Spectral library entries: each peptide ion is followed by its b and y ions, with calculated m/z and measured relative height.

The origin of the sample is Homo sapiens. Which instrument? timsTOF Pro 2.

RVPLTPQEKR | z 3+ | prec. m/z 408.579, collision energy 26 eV
256.177|47 [b2]
329.188|100 [y5^2+]
466.314|88 [b4]
560.315|89 [y4]
567.361|39 [b5]
657.368|53 [y5]

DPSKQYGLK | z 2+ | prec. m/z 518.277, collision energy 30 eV
300.119|23 [b3]
317.218|9 [y3]
428.214|30 [b4]
480.282|55 [y4]
556.273|30 [b5]
608.340|21 [y5]
719.336|37 [b6]
736.435|42 [y6]
776.357|18 [b7]
823.467|100 [y7]
889.441|62 [b8]

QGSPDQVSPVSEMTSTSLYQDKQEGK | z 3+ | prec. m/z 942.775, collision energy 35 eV
273.119|41 [b3]
485.199|31 [b5]
589.330|43 [y5]
613.258|22 [b6]
712.326|23 [b7]
916.423|71 [y16^2+]
995.479|11 [y8]
1014.483|49 [y18^2+]
1057.999|34 [y19^2+]
1108.563|49 [y9]
1171.563|70 [y21^2+]
1183.544|61 [b22^2+]
1277.603|100 [y23^2+]
1321.119|11 [y24^2+]
1383.675|14 [y12]

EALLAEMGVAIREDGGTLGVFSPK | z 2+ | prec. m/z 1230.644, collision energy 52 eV
244.166|42 [y2]
427.255|42 [b4]
478.266|100 [y4]
962.531|22 [y10]
1498.757|22 [b14]